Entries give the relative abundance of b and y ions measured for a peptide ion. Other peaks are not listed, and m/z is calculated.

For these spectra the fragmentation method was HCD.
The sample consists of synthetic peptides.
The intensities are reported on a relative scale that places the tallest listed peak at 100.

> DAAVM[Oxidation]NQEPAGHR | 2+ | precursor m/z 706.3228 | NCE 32
m/z:175.1190 RelativeIntensity:15 annotation:y1,
m/z:187.0713 RelativeIntensity:36 annotation:b2,
m/z:258.1085 RelativeIntensity:84 annotation:b3,
m/z:312.1779 RelativeIntensity:7 annotation:y2,
m/z:357.1768 RelativeIntensity:21 annotation:b4,
m/z:369.1993 RelativeIntensity:14 annotation:y3,
m/z:440.2365 RelativeIntensity:6 annotation:y4,
m/z:454.7203 RelativeIntensity:2 annotation:y8^2,
m/z:504.2122 RelativeIntensity:7 annotation:b5,
m/z:528.2380 RelativeIntensity:21 annotation:y9^2,
m/z:537.2892 RelativeIntensity:100 annotation:y5,
m/z:577.7722 RelativeIntensity:15 annotation:y10^2,
m/z:613.2908 RelativeIntensity:10 annotation:y11^2,
m/z:618.2552 RelativeIntensity:5 annotation:b6,
m/z:648.8093 RelativeIntensity:3 annotation:y12^2,
m/z:666.3318 RelativeIntensity:37 annotation:y6,
m/z:746.3138 RelativeIntensity:5 annotation:b7,
m/z:794.3904 RelativeIntensity:22 annotation:y7,
m/z:875.3564 RelativeIntensity:4 annotation:b8,
m/z:908.4333 RelativeIntensity:61 annotation:y8,
m/z:1055.4688 RelativeIntensity:41 annotation:y9,
m/z:1154.5371 RelativeIntensity:9 annotation:y10,
m/z:1225.5742 RelativeIntensity:2 annotation:y11,
m/z:1237.5266 RelativeIntensity:2 annotation:b12

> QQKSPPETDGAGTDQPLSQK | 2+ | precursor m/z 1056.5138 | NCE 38
m/z:147.1128 RelativeIntensity:14 annotation:y1,
m/z:257.1244 RelativeIntensity:21 annotation:b2,
m/z:275.1714 RelativeIntensity:10 annotation:y2,
m/z:362.2034 RelativeIntensity:59 annotation:y3,
m/z:385.2194 RelativeIntensity:3 annotation:b3,
m/z:472.2514 RelativeIntensity:24 annotation:b4,
m/z:475.2875 RelativeIntensity:5 annotation:y4,
m/z:572.3402 RelativeIntensity:100 annotation:y5,
m/z:700.3988 RelativeIntensity:22 annotation:y6,
m/z:772.3654 RelativeIntensity:5 annotation:y15^2,
m/z:815.4258 RelativeIntensity:13 annotation:y7,
m/z:820.8917 RelativeIntensity:47 annotation:y16^2,
m/z:916.4734 RelativeIntensity:4 annotation:y8,
m/z:973.4949 RelativeIntensity:23 annotation:y9,
m/z:1101.5535 RelativeIntensity:31 annotation:y11,
m/z:1216.5804 RelativeIntensity:3 annotation:y12,
m/z:1317.6281 RelativeIntensity:11 annotation:y13,
m/z:1543.7235 RelativeIntensity:12 annotation:y15,
m/z:1640.7762 RelativeIntensity:22 annotation:y16

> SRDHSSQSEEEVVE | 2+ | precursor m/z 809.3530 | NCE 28
m/z:148.0604 RelativeIntensity:3 annotation:y1,
m/z:247.1288 RelativeIntensity:11 annotation:y2,
m/z:346.1973 RelativeIntensity:2 annotation:y3,
m/z:359.1674 RelativeIntensity:1 annotation:b3,
m/z:496.2263 RelativeIntensity:3 annotation:b4,
m/z:507.7154 RelativeIntensity:4 annotation:b9^2,
m/z:572.2367 RelativeIntensity:13 annotation:b10^2,
m/z:583.2583 RelativeIntensity:2 annotation:b5,
m/z:636.7580 RelativeIntensity:100 annotation:b11^2,
m/z:686.2922 RelativeIntensity:76 annotation:b12^2,
m/z:735.8264 RelativeIntensity:30 annotation:b13^2,
m/z:798.3489 RelativeIntensity:4 annotation:b7,
m/z:885.3809 RelativeIntensity:1 annotation:b8,
m/z:1014.4235 RelativeIntensity:4 annotation:b9,
m/z:1143.4661 RelativeIntensity:3 annotation:b10,
m/z:1272.5087 RelativeIntensity:7 annotation:b11,
m/z:1371.5771 RelativeIntensity:7 annotation:b12

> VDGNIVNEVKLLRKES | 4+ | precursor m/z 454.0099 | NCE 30
m/z:106.0499 RelativeIntensity:3 annotation:y1,
m/z:215.1026 RelativeIntensity:16 annotation:b2,
m/z:272.1241 RelativeIntensity:2 annotation:b3,
m/z:363.1874 RelativeIntensity:4 annotation:y3,
m/z:373.2320 RelativeIntensity:2 annotation:y6^2,
m/z:386.1670 RelativeIntensity:13 annotation:b4,
m/z:405.9067 RelativeIntensity:2 annotation:y10^3,
m/z:437.2794 RelativeIntensity:7 annotation:y7^2,
m/z:438.9295 RelativeIntensity:3 annotation:y11^3,
m/z:476.6242 RelativeIntensity:3 annotation:y12^3,
m/z:486.8137 RelativeIntensity:18 annotation:y8^2,
m/z:499.2511 RelativeIntensity:12 annotation:b5,
m/z:519.2885 RelativeIntensity:7 annotation:y4,
m/z:551.3350 RelativeIntensity:13 annotation:y9^2,
m/z:571.9880 RelativeIntensity:3 annotation:y15^3,
m/z:591.3299 RelativeIntensity:3 annotation:b11^2,
m/z:608.3564 RelativeIntensity:100 annotation:y10^2,
m/z:632.3726 RelativeIntensity:11 annotation:y5,
m/z:657.8906 RelativeIntensity:94 annotation:y11^2,
m/z:714.4327 RelativeIntensity:30 annotation:y12^2,
m/z:745.4567 RelativeIntensity:18 annotation:y6,
m/z:771.4541 RelativeIntensity:6 annotation:y13^2,
m/z:799.9648 RelativeIntensity:2 annotation:y14^2,
m/z:873.5516 RelativeIntensity:15 annotation:y7,
m/z:972.6201 RelativeIntensity:6 annotation:y8,
m/z:1101.6626 RelativeIntensity:1 annotation:y9,
m/z:1215.7056 RelativeIntensity:2 annotation:y10

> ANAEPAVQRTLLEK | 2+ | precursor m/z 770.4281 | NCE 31
m/z:147.1128 RelativeIntensity:18 annotation:y1,
m/z:186.0873 RelativeIntensity:36 annotation:b2,
m/z:257.1244 RelativeIntensity:43 annotation:b3,
m/z:276.1554 RelativeIntensity:11 annotation:y2,
m/z:386.1670 RelativeIntensity:16 annotation:b4,
m/z:389.2395 RelativeIntensity:9 annotation:y3,
m/z:577.8482 RelativeIntensity:84 annotation:y10^2,
m/z:642.3695 RelativeIntensity:9 annotation:y11^2,
m/z:677.8881 RelativeIntensity:16 annotation:y12^2,
m/z:734.9095 RelativeIntensity:5 annotation:y13^2,
m/z:759.4723 RelativeIntensity:5 annotation:y6,
m/z:887.5309 RelativeIntensity:7 annotation:y7,
m/z:986.5993 RelativeIntensity:7 annotation:y8,
m/z:1057.6365 RelativeIntensity:7 annotation:y9,
m/z:1151.6167 RelativeIntensity:7 annotation:b11,
m/z:1154.6892 RelativeIntensity:100 annotation:y10,
m/z:1264.7008 RelativeIntensity:9 annotation:b12,
m/z:1283.7318 RelativeIntensity:9 annotation:y11,
m/z:1354.7689 RelativeIntensity:7 annotation:y12,
m/z:1393.7434 RelativeIntensity:7 annotation:b13

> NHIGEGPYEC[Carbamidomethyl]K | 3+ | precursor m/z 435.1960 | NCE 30
m/z:147.1128 RelativeIntensity:17 annotation:y1,
m/z:252.1091 RelativeIntensity:71 annotation:b2,
m/z:276.1323 RelativeIntensity:3 annotation:b5^2,
m/z:307.1435 RelativeIntensity:73 annotation:y2,
m/z:348.6547 RelativeIntensity:83 annotation:y5^2,
m/z:365.1932 RelativeIntensity:48 annotation:b3,
m/z:377.1654 RelativeIntensity:9 annotation:y6^2,
m/z:422.2146 RelativeIntensity:23 annotation:b4,
m/z:436.1860 RelativeIntensity:35 annotation:y3,
m/z:551.2573 RelativeIntensity:17 annotation:b5,
m/z:599.2494 RelativeIntensity:100 annotation:y4,
m/z:608.2787 RelativeIntensity:68 annotation:b6,
m/z:696.3021 RelativeIntensity:24 annotation:y5,
m/z:753.3236 RelativeIntensity:9 annotation:y6

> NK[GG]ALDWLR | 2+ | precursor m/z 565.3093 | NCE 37
m/z:175.1190 RelativeIntensity:26 annotation:y1,
m/z:288.2030 RelativeIntensity:8 annotation:y2,
m/z:357.1881 RelativeIntensity:13 annotation:b2,
m/z:428.2252 RelativeIntensity:4 annotation:b3,
m/z:474.2823 RelativeIntensity:42 annotation:y3,
m/z:508.2878 RelativeIntensity:3 annotation:y7^2,
m/z:589.3093 RelativeIntensity:22 annotation:y4,
m/z:702.3933 RelativeIntensity:40 annotation:y5,
m/z:773.4304 RelativeIntensity:100 annotation:y6,
m/z:1015.5684 RelativeIntensity:6 annotation:y7

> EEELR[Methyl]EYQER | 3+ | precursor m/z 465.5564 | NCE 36
m/z:175.1190 RelativeIntensity:74 annotation:y1,
m/z:259.0925 RelativeIntensity:3 annotation:b2,
m/z:304.1616 RelativeIntensity:25 annotation:y2,
m/z:432.2201 RelativeIntensity:62 annotation:y3,
m/z:447.7250 RelativeIntensity:74 annotation:y6^2,
m/z:504.2671 RelativeIntensity:100 annotation:y7^2,
m/z:568.7884 RelativeIntensity:89 annotation:y8^2,
m/z:595.2834 RelativeIntensity:37 annotation:y4,
m/z:633.3097 RelativeIntensity:20 annotation:y9^2,
m/z:724.3260 RelativeIntensity:36 annotation:y5

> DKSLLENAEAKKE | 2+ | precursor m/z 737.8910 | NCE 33
m/z:148.0604 RelativeIntensity:16 annotation:y1,
m/z:244.1292 RelativeIntensity:70 annotation:b2,
m/z:276.1554 RelativeIntensity:100 annotation:y2,
m/z:331.1612 RelativeIntensity:49 annotation:b3,
m/z:404.2504 RelativeIntensity:40 annotation:y3,
m/z:444.2453 RelativeIntensity:30 annotation:b4,
m/z:475.2875 RelativeIntensity:39 annotation:y4,
m/z:516.2720 RelativeIntensity:7 annotation:y9^2,
m/z:600.3170 RelativeIntensity:4 annotation:b11^2,
m/z:604.3301 RelativeIntensity:13 annotation:y5,
m/z:616.3301 RelativeIntensity:10 annotation:y11^2,
m/z:664.3644 RelativeIntensity:19 annotation:b12^2,
m/z:675.3672 RelativeIntensity:20 annotation:y6,
m/z:680.3776 RelativeIntensity:26 annotation:y12^2,
m/z:686.3719 RelativeIntensity:12 annotation:b6,
m/z:789.4101 RelativeIntensity:31 annotation:y7,
m/z:800.4149 RelativeIntensity:13 annotation:b7,
m/z:871.4520 RelativeIntensity:7 annotation:b8,
m/z:918.4527 RelativeIntensity:57 annotation:y8,
m/z:1000.4946 RelativeIntensity:11 annotation:b9,
m/z:1031.5367 RelativeIntensity:45 annotation:y9,
m/z:1071.5317 RelativeIntensity:12 annotation:b10,
m/z:1144.6208 RelativeIntensity:26 annotation:y10,
m/z:1199.6266 RelativeIntensity:11 annotation:b11,
m/z:1231.6528 RelativeIntensity:43 annotation:y11

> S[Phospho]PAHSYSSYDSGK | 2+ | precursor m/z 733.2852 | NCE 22
m/z:147.1128 RelativeIntensity:3 annotation:y1,
m/z:204.1343 RelativeIntensity:3 annotation:y2,
m/z:265.0584 RelativeIntensity:2 annotation:b2,
m/z:291.1663 RelativeIntensity:20 annotation:y3,
m/z:336.0955 RelativeIntensity:7 annotation:b3,
m/z:406.1932 RelativeIntensity:3 annotation:y4,
m/z:473.1544 RelativeIntensity:14 annotation:b4,
m/z:560.1865 RelativeIntensity:4 annotation:b5,
m/z:565.7411 RelativeIntensity:100 annotation:y10^2,
m/z:569.2566 RelativeIntensity:3 annotation:y5,
m/z:601.2596 RelativeIntensity:52 annotation:y11^2,
m/z:649.7860 RelativeIntensity:97 annotation:y12^2,
m/z:656.2886 RelativeIntensity:4 annotation:y6,
m/z:723.2498 RelativeIntensity:4 annotation:b6,
m/z:743.3206 RelativeIntensity:11 annotation:y7,
m/z:906.3840 RelativeIntensity:9 annotation:y8,
m/z:993.4160 RelativeIntensity:27 annotation:y9,
m/z:1060.3772 RelativeIntensity:2 annotation:b9,
m/z:1130.4749 RelativeIntensity:26 annotation:y10,
m/z:1175.4041 RelativeIntensity:11 annotation:b10,
m/z:1262.4362 RelativeIntensity:2 annotation:b11,
m/z:1319.4576 RelativeIntensity:2 annotation:b12

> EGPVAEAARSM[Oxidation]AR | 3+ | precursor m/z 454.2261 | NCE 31
m/z:175.1190 RelativeIntensity:4 annotation:y1,
m/z:354.1845 RelativeIntensity:2 annotation:y6^2,
m/z:389.7031 RelativeIntensity:11 annotation:y7^2,
m/z:454.2296 RelativeIntensity:38 annotation:b5,
m/z:480.2235 RelativeIntensity:1 annotation:y4,
m/z:489.7429 RelativeIntensity:100 annotation:y9^2,
m/z:539.2771 RelativeIntensity:23 annotation:y10^2,
m/z:587.8035 RelativeIntensity:9 annotation:y11^2,
m/z:616.3142 RelativeIntensity:4 annotation:y12^2